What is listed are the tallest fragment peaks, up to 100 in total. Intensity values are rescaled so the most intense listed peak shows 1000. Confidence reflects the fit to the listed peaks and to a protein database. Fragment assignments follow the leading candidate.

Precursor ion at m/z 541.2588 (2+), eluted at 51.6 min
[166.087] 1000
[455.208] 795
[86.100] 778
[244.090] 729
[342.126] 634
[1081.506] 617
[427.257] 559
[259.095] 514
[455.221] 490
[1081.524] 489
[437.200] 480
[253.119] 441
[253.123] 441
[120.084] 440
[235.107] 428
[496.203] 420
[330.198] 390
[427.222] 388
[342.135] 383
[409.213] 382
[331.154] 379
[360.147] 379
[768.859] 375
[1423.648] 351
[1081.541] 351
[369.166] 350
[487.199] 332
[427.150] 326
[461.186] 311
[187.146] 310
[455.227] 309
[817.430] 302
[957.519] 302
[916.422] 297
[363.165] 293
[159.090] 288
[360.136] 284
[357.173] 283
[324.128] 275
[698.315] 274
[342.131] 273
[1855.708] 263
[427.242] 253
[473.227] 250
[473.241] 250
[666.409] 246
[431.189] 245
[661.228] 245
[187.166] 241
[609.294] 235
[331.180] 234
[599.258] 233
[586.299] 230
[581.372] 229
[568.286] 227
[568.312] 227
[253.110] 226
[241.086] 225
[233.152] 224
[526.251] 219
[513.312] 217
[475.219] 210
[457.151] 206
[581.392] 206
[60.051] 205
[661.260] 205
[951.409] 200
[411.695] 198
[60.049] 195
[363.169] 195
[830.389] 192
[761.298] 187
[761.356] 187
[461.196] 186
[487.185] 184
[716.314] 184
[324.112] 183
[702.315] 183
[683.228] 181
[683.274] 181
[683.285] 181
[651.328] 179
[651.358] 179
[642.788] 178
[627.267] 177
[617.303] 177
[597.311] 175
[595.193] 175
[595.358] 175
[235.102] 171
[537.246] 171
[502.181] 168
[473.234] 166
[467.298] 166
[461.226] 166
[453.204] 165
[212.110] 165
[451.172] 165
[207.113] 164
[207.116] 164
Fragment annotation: {"166.09": "y(1)", "455.21": "b(4)-H2O", "1081.51": "precursor", "259.10": "b(2)", "253.12": "y(2)", "235.11": "y(2)-H2O", "496.20": "y(4)", "916.42": "b(8)", "363.17": "y(3)-H2O", "360.14": "b(3)", "342.13": "b(3)-H2O", "473.23": "b(4)", "609.29": "y(5)", "586.30": "b(5)", "241.09": "b(2)-H2O"}
Candidates:
1. EETLLDQSF (firm, 99%)
Modified residues: none | Elemental formula: C47H72N10O19 | Theoretical neutral mass: 1080.4975 Da | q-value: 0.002 | Protein: TIMELESS-interacting protein (TIPIN, Q9BVW5) | Protein positions: 275-283 | Species: Homo sapiens

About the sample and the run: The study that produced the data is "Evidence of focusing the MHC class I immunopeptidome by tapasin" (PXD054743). organism=Homo sapiens. The study asks whether the peptide-editing chaperone tapasin focuses the MHC class I peptide repertoire toward high-affinity ligands. MHC class I peptides were eluted from 721.220 cells engineered to express tapasin and one of three closely related allomorphs: HLA-B*44:02 (tapasin dependent), HLA-B*44:05 (tapasin independent) or HLA-B*44:05 W147A (tapasin dependent). The peptides of each line were fractionated into pools and analysed by mass spectrometry. Sample conditions: strain: LCL 721.220; material: B-lymphoblast cell line; genotype: HLA-B*44:05 with tapasin; extract: MHC class I immunoaffinity purified peptides, acid eluted; fraction: 1. Was there a digestion step? No, the peptides were measured without protease treatment. The mass spectrometer used for acquisition was TripleTOF 5600.